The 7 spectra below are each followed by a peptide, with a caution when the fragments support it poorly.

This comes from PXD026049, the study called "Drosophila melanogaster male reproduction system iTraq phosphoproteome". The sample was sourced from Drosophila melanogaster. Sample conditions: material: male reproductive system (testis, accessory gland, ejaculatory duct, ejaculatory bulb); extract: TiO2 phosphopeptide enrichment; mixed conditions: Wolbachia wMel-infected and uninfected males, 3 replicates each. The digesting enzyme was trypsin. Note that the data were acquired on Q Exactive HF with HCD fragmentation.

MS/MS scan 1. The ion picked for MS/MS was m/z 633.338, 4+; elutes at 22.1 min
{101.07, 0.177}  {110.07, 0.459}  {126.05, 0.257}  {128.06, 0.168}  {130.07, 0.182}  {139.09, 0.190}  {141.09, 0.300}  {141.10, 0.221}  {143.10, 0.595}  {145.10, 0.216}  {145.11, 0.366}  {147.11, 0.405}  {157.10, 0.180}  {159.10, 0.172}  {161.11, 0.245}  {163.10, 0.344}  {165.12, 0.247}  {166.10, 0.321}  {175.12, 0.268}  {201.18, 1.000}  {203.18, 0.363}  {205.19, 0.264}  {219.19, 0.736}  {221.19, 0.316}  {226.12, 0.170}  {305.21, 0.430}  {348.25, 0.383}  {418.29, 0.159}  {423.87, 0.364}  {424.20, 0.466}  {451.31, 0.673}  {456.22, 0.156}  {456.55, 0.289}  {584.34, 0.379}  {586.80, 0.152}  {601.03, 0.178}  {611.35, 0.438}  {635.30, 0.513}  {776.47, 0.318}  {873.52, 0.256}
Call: [+304.2054]-RRNS[+79.9663]NEQPPPPPPEVK[+304.2054]
Confidence in the match: highly likely, 90%
Close rivals: none in contention
Modifications: an iTRAQ 8-plex tag on the N-terminus, phosphorylation on S4 and an iTRAQ 8-plex tag on K16; Molecular formula: C93[13C]14H177N32[15N]2O34P; Explained intensity: 25%; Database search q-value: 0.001
Interpreted peaks:
{101.07, 0.177}(Imm-Q)  {110.07, 0.459}(?)  {126.05, 0.257}(?)  {128.06, 0.168}(?)  {130.07, 0.182}(?)  {139.09, 0.190}(?)  {141.09, 0.300}(?)  {141.10, 0.221}(?)  {143.10, 0.595}(?)  {145.10, 0.216}(?)  {145.11, 0.366}(?)  {147.11, 0.405}(?)  {157.10, 0.180}(?)  {159.10, 0.172}(?)  {161.11, 0.245}(?)  {163.10, 0.344}(?)  {165.12, 0.247}(?)  {166.10, 0.321}(?)  {175.12, 0.268}(?)  {201.18, 1.000}(?)  {203.18, 0.363}(?)  {205.19, 0.264}(?)  {219.19, 0.736}(?)  {221.19, 0.316}(?)  {226.12, 0.170}(?)  {305.21, 0.430}(whole tag)  {348.25, 0.383}(?)  {418.29, 0.159}(?)  {423.87, 0.364}(b7^3)  {424.20, 0.466}(b7^3 isotope)  {451.31, 0.673}(y1)  {456.22, 0.156}(b8^3)  {456.55, 0.289}(?)  {584.34, 0.379}(?)  {586.80, 0.152}(?)  {601.03, 0.178}(?)  {611.35, 0.438}(?)  {635.30, 0.513}(b7^2)  {776.47, 0.318}(y4)  {873.52, 0.256}(y5)

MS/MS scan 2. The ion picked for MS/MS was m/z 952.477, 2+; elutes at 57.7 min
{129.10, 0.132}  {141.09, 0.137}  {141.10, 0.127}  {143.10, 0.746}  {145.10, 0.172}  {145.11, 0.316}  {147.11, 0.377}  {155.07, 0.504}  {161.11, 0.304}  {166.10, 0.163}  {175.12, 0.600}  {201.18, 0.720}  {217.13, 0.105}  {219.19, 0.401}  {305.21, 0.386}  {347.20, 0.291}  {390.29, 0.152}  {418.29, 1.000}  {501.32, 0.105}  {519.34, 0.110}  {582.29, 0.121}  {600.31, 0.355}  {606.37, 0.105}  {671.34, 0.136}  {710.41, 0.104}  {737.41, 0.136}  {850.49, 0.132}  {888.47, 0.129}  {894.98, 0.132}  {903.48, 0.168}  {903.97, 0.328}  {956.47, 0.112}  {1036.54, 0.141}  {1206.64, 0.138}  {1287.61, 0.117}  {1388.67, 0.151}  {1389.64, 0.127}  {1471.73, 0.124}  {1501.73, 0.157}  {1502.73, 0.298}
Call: [+304.2054]-LTSMLGEVAPSS[+79.9663]ATR
Confidence in the match: more likely than not, 70%
Close rivals: [+304.2054]-LTSMLGEVAPS[+79.9663]SATR (less likely, 25%)
Positional isomers that this scan does not fully resolve.
Interpreted peaks for the first candidate:
{129.10, 0.132}(?)  {141.09, 0.137}(?)  {141.10, 0.127}(?)  {143.10, 0.746}(?)  {145.10, 0.172}(?)  {145.11, 0.316}(?)  {147.11, 0.377}(?)  {155.07, 0.504}(?)  {161.11, 0.304}(?)  {166.10, 0.163}(?)  {175.12, 0.600}(y1)  {201.18, 0.720}(?)  {217.13, 0.105}(?)  {219.19, 0.401}(?)  {305.21, 0.386}(?)  {347.20, 0.291}(y3)  {390.29, 0.152}(a1)  {418.29, 1.000}(b1)  {501.32, 0.105}(b2-H2O)  {519.34, 0.110}(b2)  {582.29, 0.121}(?)  {600.31, 0.355}(y6-H3PO4)  {606.37, 0.105}(b3)  {671.34, 0.136}(y7-H3PO4)  {710.41, 0.104}(?)  {737.41, 0.136}(b4)  {850.49, 0.132}(b5)  {888.47, 0.129}(?)  {894.98, 0.132}(?)  {903.48, 0.168}(precursor-H3PO4^2)  {903.97, 0.328}(precursor-H3PO4^2 isotope)  {956.47, 0.112}(y10-H3PO4)  {1036.54, 0.141}(b7)  {1206.64, 0.138}(b9)  {1287.61, 0.117}(y13-H3PO4)  {1388.67, 0.151}(y14-H3PO4)  {1389.64, 0.127}(?)  {1471.73, 0.124}(?)  {1501.73, 0.157}(?)  {1502.73, 0.298}(?)

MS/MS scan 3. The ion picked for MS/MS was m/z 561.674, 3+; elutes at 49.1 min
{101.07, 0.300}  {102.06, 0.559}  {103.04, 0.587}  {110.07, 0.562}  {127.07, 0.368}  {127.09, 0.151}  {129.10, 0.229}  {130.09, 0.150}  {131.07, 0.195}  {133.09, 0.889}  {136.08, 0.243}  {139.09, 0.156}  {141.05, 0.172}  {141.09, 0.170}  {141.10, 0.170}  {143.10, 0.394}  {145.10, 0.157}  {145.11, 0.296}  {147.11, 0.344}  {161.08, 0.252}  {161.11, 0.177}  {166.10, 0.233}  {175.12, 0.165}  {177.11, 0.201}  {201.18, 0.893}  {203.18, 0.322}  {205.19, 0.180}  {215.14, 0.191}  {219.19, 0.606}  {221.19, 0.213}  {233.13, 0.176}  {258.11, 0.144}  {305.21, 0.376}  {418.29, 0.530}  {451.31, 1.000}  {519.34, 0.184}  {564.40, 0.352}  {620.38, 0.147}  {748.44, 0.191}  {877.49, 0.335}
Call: [+304.2054]-LTTQELELK[+304.2054]
Confidence in the match: almost certain, 99%
Close rivals: none in contention
Modifications: an iTRAQ 8-plex tag on the N-terminus and an iTRAQ 8-plex tag on K9; Molecular formula: C61[13C]14H131N17[15N]2O23; Explained intensity: 31%; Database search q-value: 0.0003
Interpreted peaks:
{101.07, 0.300}(Imm-Q)  {102.06, 0.559}(Imm-E)  {103.04, 0.587}(?)  {110.07, 0.562}(?)  {127.07, 0.368}(?)  {127.09, 0.151}(?)  {129.10, 0.229}(?)  {130.09, 0.150}(?)  {131.07, 0.195}(?)  {133.09, 0.889}(?)  {136.08, 0.243}(?)  {139.09, 0.156}(?)  {141.05, 0.172}(?)  {141.09, 0.170}(?)  {141.10, 0.170}(?)  {143.10, 0.394}(?)  {145.10, 0.157}(?)  {145.11, 0.296}(?)  {147.11, 0.344}(?)  {161.08, 0.252}(?)  {161.11, 0.177}(?)  {166.10, 0.233}(?)  {175.12, 0.165}(?)  {177.11, 0.201}(?)  {201.18, 0.893}(?)  {203.18, 0.322}(?)  {205.19, 0.180}(?)  {215.14, 0.191}(?)  {219.19, 0.606}(?)  {221.19, 0.213}(?)  {233.13, 0.176}(?)  {258.11, 0.144}(?)  {305.21, 0.376}(whole tag)  {418.29, 0.530}(b1)  {451.31, 1.000}(y1)  {519.34, 0.184}(b2)  {564.40, 0.352}(y2)  {620.38, 0.147}(b3)  {748.44, 0.191}(b4)  {877.49, 0.335}(b5)

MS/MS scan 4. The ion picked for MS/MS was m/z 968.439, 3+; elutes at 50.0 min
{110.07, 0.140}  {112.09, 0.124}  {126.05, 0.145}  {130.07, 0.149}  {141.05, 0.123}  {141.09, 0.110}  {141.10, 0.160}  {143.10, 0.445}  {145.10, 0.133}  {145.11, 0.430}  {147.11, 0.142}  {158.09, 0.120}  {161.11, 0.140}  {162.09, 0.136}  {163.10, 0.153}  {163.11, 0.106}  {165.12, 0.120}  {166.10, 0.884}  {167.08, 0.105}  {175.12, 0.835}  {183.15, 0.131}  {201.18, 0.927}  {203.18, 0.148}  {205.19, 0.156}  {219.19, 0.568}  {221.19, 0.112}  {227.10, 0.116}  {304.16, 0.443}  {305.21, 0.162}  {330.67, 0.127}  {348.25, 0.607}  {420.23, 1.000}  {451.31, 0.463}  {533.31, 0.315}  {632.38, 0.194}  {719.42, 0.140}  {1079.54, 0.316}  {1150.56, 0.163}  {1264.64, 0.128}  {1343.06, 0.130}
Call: [+304.2054]-DLVSGSTDALPLEDS[+79.9663]EDDAREER
Confidence in the match: highly likely, 85%
Close rivals: none in contention
Modifications: an iTRAQ 8-plex tag on the N-terminus and phosphorylation on S15; Molecular formula: C108[13C]7H188N32[15N]O52P; Explained intensity: 34%; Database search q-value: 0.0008
Interpreted peaks:
{110.07, 0.140}(?)  {112.09, 0.124}(Imm-R-NH3)  {126.05, 0.145}(?)  {130.07, 0.149}(?)  {141.05, 0.123}(?)  {141.09, 0.110}(?)  {141.10, 0.160}(?)  {143.10, 0.445}(?)  {145.10, 0.133}(?)  {145.11, 0.430}(?)  {147.11, 0.142}(?)  {158.09, 0.120}(y1-NH3)  {161.11, 0.140}(?)  {162.09, 0.136}(?)  {163.10, 0.153}(?)  {163.11, 0.106}(?)  {165.12, 0.120}(?)  {166.10, 0.884}(?)  {167.08, 0.105}(?)  {175.12, 0.835}(y1)  {183.15, 0.131}(?)  {201.18, 0.927}(?)  {203.18, 0.148}(?)  {205.19, 0.156}(?)  {219.19, 0.568}(?)  {221.19, 0.112}(?)  {227.10, 0.116}(?)  {304.16, 0.443}(y2)  {305.21, 0.162}(whole tag)  {330.67, 0.127}(y5^2)  {348.25, 0.607}(?)  {420.23, 1.000}(b1)  {451.31, 0.463}(?)  {533.31, 0.315}(b2)  {632.38, 0.194}(b3)  {719.42, 0.140}(b4)  {1079.54, 0.316}(b8)  {1150.56, 0.163}(?)  {1264.64, 0.128}(?)  {1343.06, 0.130}(?)

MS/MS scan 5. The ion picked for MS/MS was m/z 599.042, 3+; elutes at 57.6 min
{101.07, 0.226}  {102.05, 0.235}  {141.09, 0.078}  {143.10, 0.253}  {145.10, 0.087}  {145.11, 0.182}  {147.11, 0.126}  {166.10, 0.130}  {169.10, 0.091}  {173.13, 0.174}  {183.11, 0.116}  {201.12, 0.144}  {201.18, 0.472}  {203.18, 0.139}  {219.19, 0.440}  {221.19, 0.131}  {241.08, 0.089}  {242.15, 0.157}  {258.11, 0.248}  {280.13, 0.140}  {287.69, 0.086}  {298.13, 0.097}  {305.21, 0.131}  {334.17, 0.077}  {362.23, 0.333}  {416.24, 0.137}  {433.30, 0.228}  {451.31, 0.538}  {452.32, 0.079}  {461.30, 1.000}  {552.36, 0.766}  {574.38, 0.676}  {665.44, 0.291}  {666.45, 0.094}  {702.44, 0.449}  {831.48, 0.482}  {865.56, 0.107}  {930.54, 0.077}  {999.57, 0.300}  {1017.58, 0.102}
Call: [+304.2054]-GVIQEVSLLTK[+304.2054]
Confidence in the match: almost certain, 99%
Close rivals: none in contention
Modifications: an iTRAQ 8-plex tag on the N-terminus and an iTRAQ 8-plex tag on K11; Molecular formula: C67[13C]14H143N19[15N]2O23; Explained intensity: 70%; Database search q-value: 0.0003
Interpreted peaks:
{101.07, 0.226}(Imm-Q)  {102.05, 0.235}(Imm-E)  {141.09, 0.078}(?)  {143.10, 0.253}(?)  {145.10, 0.087}(?)  {145.11, 0.182}(?)  {147.11, 0.126}(?)  {166.10, 0.130}(?)  {169.10, 0.091}(?)  {173.13, 0.174}(int SL-CO)  {183.11, 0.116}(int SL-H2O)  {201.12, 0.144}(int SL)  {201.18, 0.472}(?)  {203.18, 0.139}(?)  {219.19, 0.440}(?)  {221.19, 0.131}(?)  {241.08, 0.089}(?)  {242.15, 0.157}(int IQ)  {258.11, 0.248}(int QE)  {280.13, 0.140}(?)  {287.69, 0.086}(?)  {298.13, 0.097}(?)  {305.21, 0.131}(whole tag)  {334.17, 0.077}(?)  {362.23, 0.333}(b1)  {416.24, 0.137}(?)  {433.30, 0.228}(a2)  {451.31, 0.538}(y1)  {452.32, 0.079}(?)  {461.30, 1.000}(b2)  {552.36, 0.766}(y2)  {574.38, 0.676}(b3)  {665.44, 0.291}(y3)  {666.45, 0.094}(?)  {702.44, 0.449}(b4)  {831.48, 0.482}(b5)  {865.56, 0.107}(y5)  {930.54, 0.077}(b6)  {999.57, 0.300}(b7-H2O)  {1017.58, 0.102}(b7)

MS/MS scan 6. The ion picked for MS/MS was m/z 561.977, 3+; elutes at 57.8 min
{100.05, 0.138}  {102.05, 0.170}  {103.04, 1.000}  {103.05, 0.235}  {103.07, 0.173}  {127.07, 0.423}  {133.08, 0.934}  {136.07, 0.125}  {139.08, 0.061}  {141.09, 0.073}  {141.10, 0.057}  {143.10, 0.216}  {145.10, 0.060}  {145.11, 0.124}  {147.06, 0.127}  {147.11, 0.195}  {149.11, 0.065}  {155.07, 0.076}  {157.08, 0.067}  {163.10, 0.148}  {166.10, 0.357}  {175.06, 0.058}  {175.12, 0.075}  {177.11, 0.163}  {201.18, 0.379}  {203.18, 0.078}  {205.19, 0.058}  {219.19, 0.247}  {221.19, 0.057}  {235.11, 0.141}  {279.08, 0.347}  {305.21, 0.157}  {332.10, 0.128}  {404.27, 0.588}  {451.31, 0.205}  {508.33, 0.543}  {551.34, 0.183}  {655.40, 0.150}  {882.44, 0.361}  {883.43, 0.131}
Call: [+304.2054]-VFSEDFFGK[+304.2054]
Confidence in the match: almost certain, 99%
Close rivals: none in contention
Modifications: an iTRAQ 8-plex tag on the N-terminus and an iTRAQ 8-plex tag on K9; Molecular formula: C66[13C]14H118N16[15N]2O21; Explained intensity: 28%; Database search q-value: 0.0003
Interpreted peaks:
{100.05, 0.138}(?)  {102.05, 0.170}(Imm-E)  {103.04, 1.000}(?)  {103.05, 0.235}(?)  {103.07, 0.173}(?)  {127.07, 0.423}(?)  {133.08, 0.934}(?)  {136.07, 0.125}(?)  {139.08, 0.061}(?)  {141.09, 0.073}(?)  {141.10, 0.057}(?)  {143.10, 0.216}(?)  {145.10, 0.060}(?)  {145.11, 0.124}(?)  {147.06, 0.127}(?)  {147.11, 0.195}(?)  {149.11, 0.065}(?)  {155.07, 0.076}(?)  {157.08, 0.067}(?)  {163.10, 0.148}(?)  {166.10, 0.357}(?)  {175.06, 0.058}(?)  {175.12, 0.075}(?)  {177.11, 0.163}(?)  {201.18, 0.379}(?)  {203.18, 0.078}(?)  {205.19, 0.058}(?)  {219.19, 0.247}(?)  {221.19, 0.057}(?)  {235.11, 0.141}(?)  {279.08, 0.347}(?)  {305.21, 0.157}(whole tag)  {332.10, 0.128}(int SED)  {404.27, 0.588}(b1)  {451.31, 0.205}(y1)  {508.33, 0.543}(y2)  {551.34, 0.183}(b2)  {655.40, 0.150}(y3)  {882.44, 0.361}(b5)  {883.43, 0.131}(?)

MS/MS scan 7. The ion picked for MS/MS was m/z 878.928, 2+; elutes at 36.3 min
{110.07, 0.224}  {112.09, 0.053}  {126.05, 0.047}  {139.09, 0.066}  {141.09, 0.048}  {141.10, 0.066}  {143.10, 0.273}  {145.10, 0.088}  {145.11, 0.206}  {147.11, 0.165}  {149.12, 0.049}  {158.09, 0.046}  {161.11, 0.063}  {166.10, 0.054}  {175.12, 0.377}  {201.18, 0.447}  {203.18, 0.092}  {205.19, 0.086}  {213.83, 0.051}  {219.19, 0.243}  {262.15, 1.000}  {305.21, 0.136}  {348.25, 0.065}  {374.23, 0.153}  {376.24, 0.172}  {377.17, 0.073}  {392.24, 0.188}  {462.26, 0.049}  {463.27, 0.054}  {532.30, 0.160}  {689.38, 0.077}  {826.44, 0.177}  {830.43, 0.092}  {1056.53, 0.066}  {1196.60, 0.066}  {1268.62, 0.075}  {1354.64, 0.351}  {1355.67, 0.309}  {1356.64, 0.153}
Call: [+304.2054]-SAS[+79.9663]ATEHNLSSLR
Confidence in the match: almost certain, 98%
Close rivals: none in contention
Modifications: an iTRAQ 8-plex tag on the N-terminus and phosphorylation on S3; Molecular formula: C62[13C]7H118N22[15N]O28P; Explained intensity: 27%; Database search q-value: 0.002
Interpreted peaks:
{110.07, 0.224}(Imm-H)  {112.09, 0.053}(Imm-R-NH3)  {126.05, 0.047}(?)  {139.09, 0.066}(?)  {141.09, 0.048}(?)  {141.10, 0.066}(?)  {143.10, 0.273}(?)  {145.10, 0.088}(?)  {145.11, 0.206}(?)  {147.11, 0.165}(?)  {149.12, 0.049}(?)  {158.09, 0.046}(y1-NH3)  {161.11, 0.063}(?)  {166.10, 0.054}(?)  {175.12, 0.377}(y1)  {201.18, 0.447}(?)  {203.18, 0.092}(?)  {205.19, 0.086}(?)  {213.83, 0.051}(?)  {219.19, 0.243}(?)  {262.15, 1.000}(?)  {305.21, 0.136}(whole tag)  {348.25, 0.065}(?)  {374.23, 0.153}(?)  {376.24, 0.172}(?)  {377.17, 0.073}(?)  {392.24, 0.188}(b1)  {462.26, 0.049}(y4)  {463.27, 0.054}(b2)  {532.30, 0.160}(b3-H3PO4)  {689.38, 0.077}(y6)  {826.44, 0.177}(y7)  {830.43, 0.092}(?)  {1056.53, 0.066}(y9)  {1196.60, 0.066}(y11-H3PO4)  {1268.62, 0.075}(?)  {1354.64, 0.351}(?)  {1355.67, 0.309}(?)  {1356.64, 0.153}(?)